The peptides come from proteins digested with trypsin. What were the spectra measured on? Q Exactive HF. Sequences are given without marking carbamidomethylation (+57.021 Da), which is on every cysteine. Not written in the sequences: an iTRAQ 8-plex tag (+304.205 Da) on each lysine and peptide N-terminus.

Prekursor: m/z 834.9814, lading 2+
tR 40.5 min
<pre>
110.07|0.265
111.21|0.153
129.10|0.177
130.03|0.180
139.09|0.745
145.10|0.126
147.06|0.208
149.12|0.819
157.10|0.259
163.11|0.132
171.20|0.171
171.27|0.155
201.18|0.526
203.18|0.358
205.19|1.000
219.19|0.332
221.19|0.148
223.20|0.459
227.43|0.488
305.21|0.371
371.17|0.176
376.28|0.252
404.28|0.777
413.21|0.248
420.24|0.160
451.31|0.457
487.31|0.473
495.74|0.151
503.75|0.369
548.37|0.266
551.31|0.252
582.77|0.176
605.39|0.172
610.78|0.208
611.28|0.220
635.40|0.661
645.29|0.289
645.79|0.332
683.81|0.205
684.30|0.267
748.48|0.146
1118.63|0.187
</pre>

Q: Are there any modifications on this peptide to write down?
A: Affirmative: oxidation on M2.

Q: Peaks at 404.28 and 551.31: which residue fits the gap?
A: The two peaks differ by 147.03; this matches methionine (M) with oxidation, residue mass 147.04.

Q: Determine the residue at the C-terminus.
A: K = lysine.

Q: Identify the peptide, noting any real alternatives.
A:
#1 VM(+15.99)PICLPSK - very high, 98%

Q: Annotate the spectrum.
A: 305.21: intact tag, 376.28: a1, 404.28: b1, 451.31: y1, 487.31: b2-CH4SO, 551.31: b2, 635.40: y3, 748.48: y4, 1118.63: y7

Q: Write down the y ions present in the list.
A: y1, y3, y4 and y7.